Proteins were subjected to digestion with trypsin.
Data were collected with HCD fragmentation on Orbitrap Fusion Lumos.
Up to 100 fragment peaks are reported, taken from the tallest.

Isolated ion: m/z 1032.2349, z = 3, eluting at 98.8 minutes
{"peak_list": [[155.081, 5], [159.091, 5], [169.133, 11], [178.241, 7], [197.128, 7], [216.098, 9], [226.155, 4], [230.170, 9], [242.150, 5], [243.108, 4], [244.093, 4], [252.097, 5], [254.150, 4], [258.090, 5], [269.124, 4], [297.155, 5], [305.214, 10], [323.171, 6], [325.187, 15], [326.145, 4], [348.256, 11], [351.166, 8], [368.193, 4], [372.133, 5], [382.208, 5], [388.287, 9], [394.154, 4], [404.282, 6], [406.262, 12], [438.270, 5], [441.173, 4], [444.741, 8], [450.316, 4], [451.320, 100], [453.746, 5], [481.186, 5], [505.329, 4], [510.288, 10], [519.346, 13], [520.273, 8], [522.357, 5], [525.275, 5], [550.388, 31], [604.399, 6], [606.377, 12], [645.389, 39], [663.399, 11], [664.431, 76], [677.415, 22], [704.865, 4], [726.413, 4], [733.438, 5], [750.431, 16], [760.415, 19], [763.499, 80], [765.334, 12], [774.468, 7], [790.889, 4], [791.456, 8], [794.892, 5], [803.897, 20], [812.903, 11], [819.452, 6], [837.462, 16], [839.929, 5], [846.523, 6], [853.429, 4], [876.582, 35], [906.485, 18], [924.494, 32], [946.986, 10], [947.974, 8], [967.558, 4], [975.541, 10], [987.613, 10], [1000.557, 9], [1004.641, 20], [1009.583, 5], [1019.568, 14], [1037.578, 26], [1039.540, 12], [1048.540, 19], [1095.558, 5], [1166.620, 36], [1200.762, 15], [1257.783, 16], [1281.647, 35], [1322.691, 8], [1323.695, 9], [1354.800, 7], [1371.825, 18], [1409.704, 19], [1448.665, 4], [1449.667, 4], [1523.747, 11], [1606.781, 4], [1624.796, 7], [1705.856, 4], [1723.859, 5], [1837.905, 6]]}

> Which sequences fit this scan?
[TMTpro]-TLSGSSSLEDQNTVNGPVQIVNVK[TMTpro] (very strong)

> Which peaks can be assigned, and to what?
internal-GP 155.081, internal-PV-28 169.133, internal-PV 197.128, internal-NT 216.098, internal-QI 242.150, internal-QN 243.108, internal-DQ 244.093, internal-GPV 254.150, internal-NGP 269.124, intact tag 305.214, internal-PVQ 325.187, internal-VNGP 368.193, internal-GPVQ 382.208, b1 406.262, internal-PVQI 438.270, y1 451.320, b2 519.346, y2 550.388, b3 606.377, b4-18 645.389, b4 663.399, y3 664.431, b5 750.431, y4 763.499, b6-18 819.452, b6 837.462, y5 876.582, b7-18 906.485, b7 924.494, y6-17 987.613, y6 1004.641, a8 1009.583, b8-18 1019.568, b8 1037.578, b9 1166.620, y8 1200.762, y9 1257.783, b10 1281.647, y10-17 1354.800, y10 1371.825, b11 1409.704, b12 1523.747, b13-18 1606.781, b13 1624.796, b14-18 1705.856, b14 1723.859, b15 1837.905

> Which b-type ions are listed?
b1, b2, b3, b4, b5, b6, b7, b8, b9, b10, b11, b12, b13, b14 and b15.

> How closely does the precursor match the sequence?
Computed m/z 1032.2340, giving +0.8 ppm error.

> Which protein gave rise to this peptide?
Serine/threonine-protein kinase SMG1 (SMG1, Q96Q15), residues 3042 to 3065.

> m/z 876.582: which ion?
m/z 876.582 corresponds to y5, i.e. the last 5 residues (IVNVK), charge 1+.